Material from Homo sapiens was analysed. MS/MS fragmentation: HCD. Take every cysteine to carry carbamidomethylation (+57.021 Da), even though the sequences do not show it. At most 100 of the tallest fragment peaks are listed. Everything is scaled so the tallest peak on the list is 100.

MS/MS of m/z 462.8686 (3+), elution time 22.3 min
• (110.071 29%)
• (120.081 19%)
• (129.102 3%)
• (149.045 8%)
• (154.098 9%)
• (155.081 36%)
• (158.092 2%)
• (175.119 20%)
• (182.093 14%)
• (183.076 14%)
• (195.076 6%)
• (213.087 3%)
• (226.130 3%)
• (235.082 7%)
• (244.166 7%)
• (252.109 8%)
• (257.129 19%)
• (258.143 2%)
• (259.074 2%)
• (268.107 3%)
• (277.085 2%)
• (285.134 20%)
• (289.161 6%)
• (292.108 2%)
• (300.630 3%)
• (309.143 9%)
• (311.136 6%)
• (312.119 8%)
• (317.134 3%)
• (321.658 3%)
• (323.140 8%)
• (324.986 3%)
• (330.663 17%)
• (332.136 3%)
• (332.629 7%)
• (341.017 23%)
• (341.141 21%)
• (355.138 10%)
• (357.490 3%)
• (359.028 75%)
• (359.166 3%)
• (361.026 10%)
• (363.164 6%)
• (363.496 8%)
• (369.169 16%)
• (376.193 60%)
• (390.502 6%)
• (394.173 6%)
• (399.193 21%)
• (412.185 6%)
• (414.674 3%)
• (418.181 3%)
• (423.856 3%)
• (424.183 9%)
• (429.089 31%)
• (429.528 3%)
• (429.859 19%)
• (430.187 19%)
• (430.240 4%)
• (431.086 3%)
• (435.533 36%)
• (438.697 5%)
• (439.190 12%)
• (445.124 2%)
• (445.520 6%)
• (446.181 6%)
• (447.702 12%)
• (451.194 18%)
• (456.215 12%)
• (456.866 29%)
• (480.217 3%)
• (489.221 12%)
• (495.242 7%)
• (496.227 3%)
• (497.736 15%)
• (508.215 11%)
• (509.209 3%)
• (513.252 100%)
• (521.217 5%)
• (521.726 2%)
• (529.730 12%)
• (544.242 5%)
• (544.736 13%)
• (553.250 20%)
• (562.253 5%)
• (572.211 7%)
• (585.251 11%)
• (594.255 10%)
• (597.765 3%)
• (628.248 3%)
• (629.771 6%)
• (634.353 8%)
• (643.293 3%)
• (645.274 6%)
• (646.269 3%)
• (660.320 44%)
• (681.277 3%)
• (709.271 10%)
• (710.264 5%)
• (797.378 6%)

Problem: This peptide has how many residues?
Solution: A total of 11 residues.

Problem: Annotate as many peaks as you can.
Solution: 110.07 -> imm H; 120.08 -> imm F; 158.09 -> y1-NH3; 175.12 -> y1; 182.09 -> b2-H2O; 183.08 -> b2-NH3; 252.11 -> int NH; 257.13 -> y4(2+); 259.07 -> int EM[Oxidation]-H2O; 277.09 -> int EM[Oxidation]; 285.13 -> int HF; 289.16 -> y2; 311.14 -> b3-H2O; 312.12 -> b3-NH3; 321.66 -> y5-H2O(2+); 330.66 -> y5(2+); 355.14 -> b6-H2O(2+); 359.17 -> y3-NH3; 376.19 -> y3; 399.19 -> y6(2+); 412.19 -> b4-CH4SO; 447.70 -> y7-NH3(2+); 456.22 -> y7(2+); 456.87 -> precursor-H2O(3+); 495.24 -> y4-H2O; 496.23 -> y4-NH3; 497.74 -> y8-CH4SO(2+); 513.25 -> y4; 521.22 -> y8-NH3(2+); 529.73 -> y8(2+); 562.25 -> y9-CH4SO(2+); 572.21 -> b5-H2O; 585.25 -> y9-H2O(2+); 594.26 -> y9(2+); 629.77 -> y10(2+); 643.29 -> y5-NH3; 660.32 -> y5; 709.27 -> b6-H2O; 797.38 -> y6

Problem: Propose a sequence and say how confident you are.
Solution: QAEM[Oxidation]NHFHSNR (99%)

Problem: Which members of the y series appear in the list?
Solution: y1, y2, y3, y4, y5, y6, y7, y8, y9 and y10.

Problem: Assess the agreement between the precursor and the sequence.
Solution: Error in ppm: -4.0 (calculated m/z 462.8704).

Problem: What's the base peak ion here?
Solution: m/z 513.252 is assigned as y4, that is, the last 4 residues (HSNR), charge 1+.